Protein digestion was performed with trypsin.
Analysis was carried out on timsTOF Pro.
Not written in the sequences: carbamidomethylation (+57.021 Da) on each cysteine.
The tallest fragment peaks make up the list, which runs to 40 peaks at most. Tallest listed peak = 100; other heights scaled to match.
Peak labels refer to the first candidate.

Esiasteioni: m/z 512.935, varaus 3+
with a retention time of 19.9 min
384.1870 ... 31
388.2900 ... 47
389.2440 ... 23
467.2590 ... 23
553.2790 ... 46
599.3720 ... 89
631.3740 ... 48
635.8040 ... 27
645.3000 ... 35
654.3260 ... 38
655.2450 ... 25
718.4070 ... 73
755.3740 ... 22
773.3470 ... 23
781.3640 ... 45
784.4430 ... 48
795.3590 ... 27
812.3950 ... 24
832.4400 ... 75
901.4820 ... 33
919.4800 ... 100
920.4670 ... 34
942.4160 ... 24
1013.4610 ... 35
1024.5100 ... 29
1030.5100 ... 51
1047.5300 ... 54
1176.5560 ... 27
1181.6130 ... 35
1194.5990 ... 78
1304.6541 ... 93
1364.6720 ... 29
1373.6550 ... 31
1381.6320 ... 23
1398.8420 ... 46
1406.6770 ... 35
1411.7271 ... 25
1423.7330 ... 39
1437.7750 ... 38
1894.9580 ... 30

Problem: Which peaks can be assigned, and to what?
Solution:
388.29  y3 +LKK
631.37  y6 +GAD
718.41  y7 +S
832.44  y8 +N
919.48  y9 +S
1047.53  y10 +Q
1194.60  y11 +F
1423.73  y13 +TQ
901.48  y9-H2O
1030.51  y10-NH3
1304.65  y12-H2O
1406.68  y13-NH3
1373.66  b13-NH3

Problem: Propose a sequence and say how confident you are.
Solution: ITQFQSNSGADLKK (0.99)